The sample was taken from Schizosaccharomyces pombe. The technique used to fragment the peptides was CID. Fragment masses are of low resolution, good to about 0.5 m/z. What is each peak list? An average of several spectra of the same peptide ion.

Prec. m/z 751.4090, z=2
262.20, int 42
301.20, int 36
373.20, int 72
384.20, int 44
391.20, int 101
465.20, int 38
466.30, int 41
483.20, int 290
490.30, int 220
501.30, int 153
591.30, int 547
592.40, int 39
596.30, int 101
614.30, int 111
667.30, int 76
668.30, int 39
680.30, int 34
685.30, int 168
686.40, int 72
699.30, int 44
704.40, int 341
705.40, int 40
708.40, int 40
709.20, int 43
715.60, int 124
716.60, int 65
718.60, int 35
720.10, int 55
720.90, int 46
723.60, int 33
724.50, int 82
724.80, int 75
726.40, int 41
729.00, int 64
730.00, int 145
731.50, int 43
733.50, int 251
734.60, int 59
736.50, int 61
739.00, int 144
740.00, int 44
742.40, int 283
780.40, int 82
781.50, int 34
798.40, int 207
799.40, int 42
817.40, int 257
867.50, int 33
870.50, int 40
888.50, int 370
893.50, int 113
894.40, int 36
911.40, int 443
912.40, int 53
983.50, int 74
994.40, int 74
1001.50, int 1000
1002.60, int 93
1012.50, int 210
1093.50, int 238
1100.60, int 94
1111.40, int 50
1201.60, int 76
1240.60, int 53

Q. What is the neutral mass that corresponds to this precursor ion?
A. 1500.803 Da, found by subtracting 1.00728 from the m/z and multiplying the difference by 2.

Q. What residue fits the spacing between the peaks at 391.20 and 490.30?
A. Spacing 99.10 -> valine (V), residue mass 99.07.

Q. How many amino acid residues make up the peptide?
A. It contains 14 residues.

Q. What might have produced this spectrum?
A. DGQTVIAILTVEDK, near certain, 99%

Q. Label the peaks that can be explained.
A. 1001.50 -> y9, 591.30 -> y5, 911.40 -> b9, 888.50 -> y8, 704.40 -> y6, 483.20 -> b5-H2O, 742.40 -> p-H2O++, 817.40 -> y7, 490.30 -> y4, 1012.50 -> b10, 798.40 -> b8, 685.30 -> b7, 501.30 -> b5 or y9++, 893.50 -> b9-H2O, 614.30 -> b6, 596.30 -> b6-H2O, 391.20 -> y3, 1100.60 -> y10, 1002.60 -> y9 iso1, 780.40 -> b8-H2O, 1201.60 -> y11, 667.30 -> b7-H2O, 983.50 -> y9-H2O, 373.20 -> y3-H2O, 1240.60 -> b12, 912.40 -> b9 iso1, 384.20 -> b4-H2O, 262.20 -> y2, 705.40 -> y6 iso1, 870.50 -> y8-H2O, 592.40 -> y5 iso1, 301.20 -> b3

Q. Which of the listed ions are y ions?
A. y2, y3, y4, y5, y6, y7, y8, y9, y10 and y11.

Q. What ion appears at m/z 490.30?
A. m/z 490.30: y4, the last 4 residues (VEDK), charge 1+.

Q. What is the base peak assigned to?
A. Peak at m/z 1001.50, assigned y9: the last 9 residues (IAILTVEDK), charge 1+.